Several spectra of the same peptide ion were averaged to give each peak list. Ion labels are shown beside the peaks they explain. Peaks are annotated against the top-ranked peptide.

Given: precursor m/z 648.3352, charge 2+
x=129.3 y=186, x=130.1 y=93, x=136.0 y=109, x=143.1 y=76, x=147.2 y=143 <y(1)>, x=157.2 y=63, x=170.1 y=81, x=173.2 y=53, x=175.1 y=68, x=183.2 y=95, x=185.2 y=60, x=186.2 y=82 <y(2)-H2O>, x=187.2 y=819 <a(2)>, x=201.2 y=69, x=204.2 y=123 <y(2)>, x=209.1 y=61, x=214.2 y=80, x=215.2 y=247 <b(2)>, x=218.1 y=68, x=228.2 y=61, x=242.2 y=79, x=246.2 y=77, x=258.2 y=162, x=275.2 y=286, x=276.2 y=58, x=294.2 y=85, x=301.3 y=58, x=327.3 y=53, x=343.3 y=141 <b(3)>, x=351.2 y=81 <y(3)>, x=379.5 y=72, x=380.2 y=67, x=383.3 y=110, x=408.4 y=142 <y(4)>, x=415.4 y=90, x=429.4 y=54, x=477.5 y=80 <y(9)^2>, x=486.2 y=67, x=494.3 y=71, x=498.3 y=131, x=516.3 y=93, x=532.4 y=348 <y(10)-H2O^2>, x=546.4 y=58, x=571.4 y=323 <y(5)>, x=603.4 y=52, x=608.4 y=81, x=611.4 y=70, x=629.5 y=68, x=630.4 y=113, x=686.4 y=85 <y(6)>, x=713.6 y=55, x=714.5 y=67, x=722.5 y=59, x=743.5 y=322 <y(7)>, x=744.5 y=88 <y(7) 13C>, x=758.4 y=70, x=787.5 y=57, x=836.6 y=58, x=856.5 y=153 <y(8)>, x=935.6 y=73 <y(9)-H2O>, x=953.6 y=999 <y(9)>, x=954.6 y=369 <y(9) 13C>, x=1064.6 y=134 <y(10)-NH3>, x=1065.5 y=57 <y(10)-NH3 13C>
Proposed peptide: TLQPLGDYGFGK (prob. 0.99)
Modifications: none; Molecular formula: C60H90N14O18; Calculated monoisotopic mass: 1294.6558 Da; Share of listed intensity explained: 57%; Cleavages seen: 10 of 11

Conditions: Organism of origin: Zea mays. Precursors were fragmented using HCD. Fragments were measured at unit resolution, so match them within 0.5 m/z.